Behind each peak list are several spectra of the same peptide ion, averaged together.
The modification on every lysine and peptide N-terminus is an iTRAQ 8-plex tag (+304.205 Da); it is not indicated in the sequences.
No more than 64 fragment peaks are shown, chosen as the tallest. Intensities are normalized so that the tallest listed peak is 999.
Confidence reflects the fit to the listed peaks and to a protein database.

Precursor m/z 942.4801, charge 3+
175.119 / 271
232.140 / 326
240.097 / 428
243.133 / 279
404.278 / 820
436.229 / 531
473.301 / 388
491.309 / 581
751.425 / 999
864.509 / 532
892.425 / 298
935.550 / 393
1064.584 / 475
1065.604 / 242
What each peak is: 175.119 y1 | 232.140 y2 | 436.229 y4 | 892.425 y8 | 404.278 b1 | 491.309 b2 | 751.425 b4 | 864.509 b5 | 935.550 b6 | 1064.584 b7 | 473.301 b2-H2O | 243.133 internal EL | 1065.604 b7+i
Candidate peptides: {"VSPYIAELEQLEEQAQQEGFGR": "90%"}
PTMs: only the fixed ones

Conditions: Material from Arabidopsis thaliana was analysed. Fragmentation by HCD.